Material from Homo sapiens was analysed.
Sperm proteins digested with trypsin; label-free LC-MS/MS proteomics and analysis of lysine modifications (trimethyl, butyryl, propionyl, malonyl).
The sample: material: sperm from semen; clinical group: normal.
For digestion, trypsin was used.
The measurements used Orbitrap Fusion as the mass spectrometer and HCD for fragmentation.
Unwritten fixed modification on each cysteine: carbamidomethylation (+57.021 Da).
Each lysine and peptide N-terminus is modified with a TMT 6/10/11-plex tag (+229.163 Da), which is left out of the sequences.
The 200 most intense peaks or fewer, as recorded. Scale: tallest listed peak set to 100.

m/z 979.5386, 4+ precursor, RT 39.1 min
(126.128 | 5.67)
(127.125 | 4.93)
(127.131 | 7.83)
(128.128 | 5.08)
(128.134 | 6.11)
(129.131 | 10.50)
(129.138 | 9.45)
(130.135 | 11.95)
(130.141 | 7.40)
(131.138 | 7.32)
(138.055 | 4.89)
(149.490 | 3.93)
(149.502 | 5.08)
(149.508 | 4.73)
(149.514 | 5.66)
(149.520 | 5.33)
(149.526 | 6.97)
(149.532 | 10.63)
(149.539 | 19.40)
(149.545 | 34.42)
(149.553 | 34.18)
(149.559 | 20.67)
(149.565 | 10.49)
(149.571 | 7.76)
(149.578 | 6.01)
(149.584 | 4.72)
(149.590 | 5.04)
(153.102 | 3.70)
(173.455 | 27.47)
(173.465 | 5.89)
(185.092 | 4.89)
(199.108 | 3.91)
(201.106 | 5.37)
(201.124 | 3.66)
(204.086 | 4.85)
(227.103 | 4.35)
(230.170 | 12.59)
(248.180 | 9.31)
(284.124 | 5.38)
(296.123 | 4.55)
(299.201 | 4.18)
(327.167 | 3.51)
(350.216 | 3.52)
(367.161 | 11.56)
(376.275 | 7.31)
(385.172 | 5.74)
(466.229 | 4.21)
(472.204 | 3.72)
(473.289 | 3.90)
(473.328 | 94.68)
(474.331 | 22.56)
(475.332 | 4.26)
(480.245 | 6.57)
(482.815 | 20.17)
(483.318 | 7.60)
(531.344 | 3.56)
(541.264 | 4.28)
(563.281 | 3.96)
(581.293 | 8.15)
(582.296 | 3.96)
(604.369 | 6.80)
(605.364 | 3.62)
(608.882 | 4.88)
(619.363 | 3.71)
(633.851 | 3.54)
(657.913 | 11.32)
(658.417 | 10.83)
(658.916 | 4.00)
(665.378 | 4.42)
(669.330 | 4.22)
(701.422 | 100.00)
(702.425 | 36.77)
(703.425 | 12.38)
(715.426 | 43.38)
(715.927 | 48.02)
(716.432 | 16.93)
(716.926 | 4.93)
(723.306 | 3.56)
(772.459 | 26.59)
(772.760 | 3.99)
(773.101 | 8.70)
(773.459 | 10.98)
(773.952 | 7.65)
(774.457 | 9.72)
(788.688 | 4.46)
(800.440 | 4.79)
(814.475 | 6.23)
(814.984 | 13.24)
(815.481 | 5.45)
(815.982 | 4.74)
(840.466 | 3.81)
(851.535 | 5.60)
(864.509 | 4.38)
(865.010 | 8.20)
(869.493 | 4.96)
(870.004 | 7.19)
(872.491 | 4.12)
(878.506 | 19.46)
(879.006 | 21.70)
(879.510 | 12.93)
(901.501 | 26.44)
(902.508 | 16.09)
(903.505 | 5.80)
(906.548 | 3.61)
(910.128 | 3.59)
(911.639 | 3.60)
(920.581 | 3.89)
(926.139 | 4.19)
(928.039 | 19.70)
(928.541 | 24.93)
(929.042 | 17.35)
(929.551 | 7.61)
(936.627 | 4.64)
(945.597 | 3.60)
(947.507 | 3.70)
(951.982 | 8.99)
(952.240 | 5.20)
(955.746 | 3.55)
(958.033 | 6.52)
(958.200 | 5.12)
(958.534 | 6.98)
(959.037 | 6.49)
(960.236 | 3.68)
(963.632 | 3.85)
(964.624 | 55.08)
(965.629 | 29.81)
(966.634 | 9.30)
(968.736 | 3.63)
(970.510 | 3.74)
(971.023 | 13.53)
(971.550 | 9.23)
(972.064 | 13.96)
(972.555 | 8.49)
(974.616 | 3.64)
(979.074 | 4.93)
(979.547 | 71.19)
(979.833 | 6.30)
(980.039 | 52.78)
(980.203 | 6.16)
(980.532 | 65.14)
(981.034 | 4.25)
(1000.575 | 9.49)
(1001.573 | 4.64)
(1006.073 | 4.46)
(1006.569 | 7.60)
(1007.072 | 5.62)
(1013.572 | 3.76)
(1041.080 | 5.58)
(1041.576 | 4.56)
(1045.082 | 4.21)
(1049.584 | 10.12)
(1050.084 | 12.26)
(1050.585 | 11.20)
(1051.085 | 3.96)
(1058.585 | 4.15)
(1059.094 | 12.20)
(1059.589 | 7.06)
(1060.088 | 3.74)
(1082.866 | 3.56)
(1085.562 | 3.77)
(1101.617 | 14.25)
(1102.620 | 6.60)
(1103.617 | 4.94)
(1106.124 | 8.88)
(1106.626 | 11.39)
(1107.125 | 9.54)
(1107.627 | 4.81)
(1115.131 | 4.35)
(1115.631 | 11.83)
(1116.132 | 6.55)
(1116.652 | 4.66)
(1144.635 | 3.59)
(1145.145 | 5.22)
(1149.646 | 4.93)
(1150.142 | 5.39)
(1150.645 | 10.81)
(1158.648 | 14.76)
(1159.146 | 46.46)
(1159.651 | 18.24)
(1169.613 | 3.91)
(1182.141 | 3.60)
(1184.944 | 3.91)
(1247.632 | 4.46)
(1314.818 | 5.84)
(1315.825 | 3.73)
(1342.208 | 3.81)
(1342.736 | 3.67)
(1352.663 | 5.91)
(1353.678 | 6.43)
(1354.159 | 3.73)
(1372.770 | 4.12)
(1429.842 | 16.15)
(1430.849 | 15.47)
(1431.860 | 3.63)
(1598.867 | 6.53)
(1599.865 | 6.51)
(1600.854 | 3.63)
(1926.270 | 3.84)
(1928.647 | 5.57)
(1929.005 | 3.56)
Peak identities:
376.275: y1 +K
473.328: y2 +P
604.369: y3 +M
701.422: y4 +P
772.459: y5 +A
901.501: y6 +E
1000.575: y7 +V
1101.617: y8 +T
1372.770: y11 +GTL
1598.867: y13 +PE
851.535: b3 +KYT
964.624: b4 +L
482.815: b4^2
531.344: b5^2 +P
1314.818: b8 +PGV
657.913: b8^2
1429.842: b9 +D
715.426: b9^2
814.475: b11^2 +PT
878.506: b12^2 +Q
928.039: b13^2 +V
971.550: b14^2 +S
1058.585: b16^2 +SS
1115.131: b17^2 +L
1158.648: b18^2 +S
869.493: b12-H2O^2
1006.073: b15-H2O^2
1049.584: b16-H2O^2
1106.124: b17-H2O^2
1149.646: b18-H2O^2
1342.208: b22-NH3^2
936.627: a4
185.092: SP internal
199.108: PT internal
201.124: SL internal
227.103: PE internal
284.124: PEG internal
327.167: PTQ internal
385.172: PEGT internal
466.229: PPGVD internal
563.281: PPGVDP internal
230.170: whole tag
126.128: reporter
127.125: reporter
127.131: reporter
128.128: reporter
128.134: reporter
129.131: reporter
129.138: reporter
130.135: reporter
130.141: reporter
131.138: reporter
474.331: y2+i
475.332: y2+2i
483.318: b4^2+i
658.417: b8^2+i
658.916: b8^2+2i
702.425: y4+i
703.425: y4+2i
715.927: b9^2+i
716.432: b9^2+2i
773.459: y5+i
774.457: y5+2i
814.984: b11^2+i
815.481: b11^2+2i
815.982: b11^2+3i
879.006: b12^2+i
879.510: b12^2+2i
902.508: y6+i
903.505: y6+2i
928.541: b13^2+i
929.042: b13^2+2i
929.551: b13^2+3i
965.629: b4+i
966.634: b4+2i
1001.573: y7+i
1006.569: b15-H2O^2+i
1007.072: b15-H2O^2+2i
1050.084: b16-H2O^2+i
1050.585: b16-H2O^2+2i
1051.085: b16-H2O^2+3i
1059.094: b16^2+i
1059.589: b16^2+2i
1060.088: b16^2+3i
1102.620: y8+i
1103.617: y8+2i
1106.626: b17-H2O^2+i
1107.125: b17-H2O^2+2i
1107.627: b17-H2O^2+3i
1115.631: b17^2+i
1116.132: b17^2+2i
1150.142: b18-H2O^2+i
1150.645: b18-H2O^2+2i
1159.146: b18^2+i
1159.651: b18^2+2i
1315.825: b8+i
1430.849: b9+i
1431.860: b9+2i
1599.865: y13+i
Top candidate: KYTLPPGVDPTQVSSSLSPEGTLTVEAPMPK selected as M+1
Chance of being right: 0.85
PTMs: only the fixed ones | Calculated monoisotopic mass: 3913.1367 Da | Matched intensity: 61% | Bonds covered: 21 of 30 | Protein match: Heat shock protein beta-1 (HSPB1, P04792) | Taxon: Homo sapiens